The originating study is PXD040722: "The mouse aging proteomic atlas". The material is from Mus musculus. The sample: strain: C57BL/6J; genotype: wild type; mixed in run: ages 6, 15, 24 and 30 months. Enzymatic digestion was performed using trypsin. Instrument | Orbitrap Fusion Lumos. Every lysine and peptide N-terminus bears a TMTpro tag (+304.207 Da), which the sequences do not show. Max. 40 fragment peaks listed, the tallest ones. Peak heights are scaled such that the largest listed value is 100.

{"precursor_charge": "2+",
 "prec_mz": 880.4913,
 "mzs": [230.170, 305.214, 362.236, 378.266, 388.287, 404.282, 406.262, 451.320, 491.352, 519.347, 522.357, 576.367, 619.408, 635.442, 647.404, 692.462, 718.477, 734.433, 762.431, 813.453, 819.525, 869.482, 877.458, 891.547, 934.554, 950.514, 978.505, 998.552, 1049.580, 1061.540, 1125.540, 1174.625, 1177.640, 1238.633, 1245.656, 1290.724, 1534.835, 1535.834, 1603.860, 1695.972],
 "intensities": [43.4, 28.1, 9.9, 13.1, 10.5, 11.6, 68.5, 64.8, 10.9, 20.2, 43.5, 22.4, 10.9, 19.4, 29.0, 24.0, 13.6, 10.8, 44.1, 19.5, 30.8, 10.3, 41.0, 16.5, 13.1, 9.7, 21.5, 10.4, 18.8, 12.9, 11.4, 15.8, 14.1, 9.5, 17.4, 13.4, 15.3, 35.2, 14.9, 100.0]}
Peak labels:
- 451.32: y1 +K
- 522.36: y2 +A
- 635.44: y3 +L
- 998.55: y6 +DTM[+15.9949]
- 406.26: b1 +T
- 519.35: b2 +L
- 576.37: b3 +G
- 647.40: b4 +A
- 762.43: b5 +D
- 877.46: b6 +D
- 978.51: b7 +T
- 1125.54: b8 +M[+15.9949]
- 1238.63: b9 +L
- 718.48: y4-64
- 819.53: y5-64
- 934.55: y6-64
- 1049.58: y7-64
- 1177.64: y9-64
- 1290.72: y10-64
- 1061.54: b8-64
- 1174.63: b9-64
- 1245.66: b10-64
- 378.27: a1
- 491.35: a2
- 619.41: a4
- 734.43: a5
- 950.51: a7
- 305.21: intact tag
Best candidate: TLGADDTM[+15.9949]LAK
Posterior probability: 99%
Monoisotopic mass: 1758.9683 Da
Cleavages seen: 10 of 10
Protein: Phosphorylase b kinase regulatory subunit alpha, skeletal muscle isoform (Phka1, P18826)
Protein positions: 1186-1196
Observed mass: 1758.968 Da